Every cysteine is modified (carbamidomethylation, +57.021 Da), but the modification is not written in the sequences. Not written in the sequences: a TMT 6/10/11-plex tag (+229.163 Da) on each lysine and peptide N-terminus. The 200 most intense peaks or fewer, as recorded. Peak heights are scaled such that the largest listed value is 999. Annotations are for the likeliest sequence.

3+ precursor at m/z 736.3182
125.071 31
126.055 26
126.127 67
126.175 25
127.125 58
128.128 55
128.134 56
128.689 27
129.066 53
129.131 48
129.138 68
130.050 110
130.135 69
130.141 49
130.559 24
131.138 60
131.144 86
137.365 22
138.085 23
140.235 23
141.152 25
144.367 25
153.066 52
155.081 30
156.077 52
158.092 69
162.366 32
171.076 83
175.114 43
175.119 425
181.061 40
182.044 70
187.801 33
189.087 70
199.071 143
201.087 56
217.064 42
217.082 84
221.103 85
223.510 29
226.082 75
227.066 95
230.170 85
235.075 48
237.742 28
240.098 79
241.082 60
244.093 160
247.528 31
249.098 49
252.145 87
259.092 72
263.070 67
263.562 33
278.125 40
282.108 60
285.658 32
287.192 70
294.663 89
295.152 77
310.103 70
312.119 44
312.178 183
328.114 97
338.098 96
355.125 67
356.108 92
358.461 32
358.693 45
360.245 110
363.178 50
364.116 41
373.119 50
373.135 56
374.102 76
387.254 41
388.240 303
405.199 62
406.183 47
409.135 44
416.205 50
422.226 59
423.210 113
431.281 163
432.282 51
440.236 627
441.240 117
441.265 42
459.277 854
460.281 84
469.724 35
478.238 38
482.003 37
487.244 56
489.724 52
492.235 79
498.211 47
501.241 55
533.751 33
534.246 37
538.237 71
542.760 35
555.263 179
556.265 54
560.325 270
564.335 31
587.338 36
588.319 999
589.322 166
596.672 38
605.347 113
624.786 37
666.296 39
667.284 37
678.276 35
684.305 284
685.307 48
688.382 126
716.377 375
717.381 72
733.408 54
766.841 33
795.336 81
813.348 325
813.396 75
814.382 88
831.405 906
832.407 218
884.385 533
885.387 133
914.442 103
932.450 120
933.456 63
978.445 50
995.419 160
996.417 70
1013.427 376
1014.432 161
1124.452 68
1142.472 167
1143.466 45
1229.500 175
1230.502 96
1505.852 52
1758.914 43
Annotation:
175.119,y1 +R
312.178,y2 +H
440.236,y3 +Q
555.263,y4 +D
684.305,y5 +E
813.348,y6 +E
884.385,y7 +A
1013.427,y8 +E
1142.472,y9 +E
1229.500,y10 +S
287.192,b1 +G
388.240,b2 +T
459.277,b3 +A
588.319,b4 +E
716.377,b5 +Q
831.405,b6 +D
978.445,b7 +M[Oxidation]
158.092,y1-17
295.152,y2-17
422.226,y3-18
423.210,y3-17
538.237,y4-17
666.296,y5-18
667.284,y5-17
795.336,y6-18
995.419,y8-18
498.211,y8-18^2+
1124.452,y9-18
441.265,b3-18
813.396,b6-18
814.382,b6-17
914.442,b7-64
360.245,a2
431.281,a3
560.325,a4
688.382,a5
189.087,int. SE-28
199.071,int. SE-18
201.087,int. AE
217.064,int. M[Oxidation]S-18
217.082,int. SE
235.075,int. M[Oxidation]S
241.082,int. EE-18
244.093,int. QD
259.092,int. EE
263.070,int. DM[Oxidation]
355.125,int. EQD-18
364.116,int. M[Oxidation]SE
373.135,int. EQD
230.170,tag ion
126.127,tag reporter
127.125,tag reporter
128.128,tag reporter
128.134,tag reporter
129.131,tag reporter
129.138,tag reporter
130.135,tag reporter
130.141,tag reporter
131.138,tag reporter
131.144,tag reporter
432.282,a3 M+1
441.240,y3 M+1
460.281,b3 M+1
556.265,y4 M+1
589.322,b4 M+1
685.307,y5 M+1
717.381,b5 M+1
832.407,b6 M+1
885.387,y7 M+1
996.417,y8-18 M+1
1014.432,y8 M+1
1143.466,y9 M+1
1230.502,y10 M+1
Interpretation: GTAEQDM[Oxidation]SEEAEEDQHR
ID confidence: 99%
Modifications: oxidation on M7 | Mass error: +2.0 ppm | Explained intensity: 76% | Bond coverage: 16 of 16 | Source protein: Erythrocyte membrane protein band 4.1-like 2 (Epb41l2, A0A0G2K162) | Species: Rattus norvegicus | Measured neutral mass: 2205.933 Da | Order not shown by the fragments: none

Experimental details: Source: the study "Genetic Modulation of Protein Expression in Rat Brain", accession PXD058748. Species of origin: Rattus norvegicus. Sample conditions: material: whole brain. Protease used: trypsin. Peptides were fragmented with HCD and the spectra were recorded on Orbitrap Fusion.